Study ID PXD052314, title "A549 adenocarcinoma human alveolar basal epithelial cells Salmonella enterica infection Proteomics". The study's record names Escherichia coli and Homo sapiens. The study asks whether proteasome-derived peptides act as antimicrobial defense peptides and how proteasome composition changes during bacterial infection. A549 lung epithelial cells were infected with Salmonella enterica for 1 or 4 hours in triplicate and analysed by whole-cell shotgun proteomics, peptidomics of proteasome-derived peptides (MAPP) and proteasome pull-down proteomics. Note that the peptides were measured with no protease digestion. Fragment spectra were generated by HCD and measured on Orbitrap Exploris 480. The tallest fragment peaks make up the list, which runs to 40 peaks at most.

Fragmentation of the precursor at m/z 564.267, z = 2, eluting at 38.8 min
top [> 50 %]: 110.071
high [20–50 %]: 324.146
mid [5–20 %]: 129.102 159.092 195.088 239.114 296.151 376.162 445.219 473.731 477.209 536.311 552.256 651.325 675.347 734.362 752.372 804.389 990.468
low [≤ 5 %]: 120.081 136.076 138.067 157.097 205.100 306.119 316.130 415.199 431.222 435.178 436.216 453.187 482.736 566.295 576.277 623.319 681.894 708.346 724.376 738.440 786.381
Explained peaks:
376.162: y3 +HGY
477.209: y4 +T
576.277: y5 +V
675.347: y6 +V
804.389: y7 +E
990.468: y8 +W
324.146: b2 +HW
453.187: b3 +E
552.256: b4 +V
651.325: b5 +V
752.372: b6 +T
445.219: b7²⁺ +H
473.731: b8²⁺ +G
786.381: y7-H2O
435.178: b3-H2O
734.362: b6-H2O
436.216: b7-H2O²⁺
296.151: a2
724.376: a6
195.088: HG internal
239.114: TH internal
316.130: WE internal
415.199: WEV internal
110.071: imm. H
136.076: imm. Y
159.092: imm. W
Rank 1: HWEVVTHGY (0.99)
Modifications: none | Explained intensity: 85% | Bonds covered: 8 of 8 | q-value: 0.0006 | Observed mass: 1126.519 Da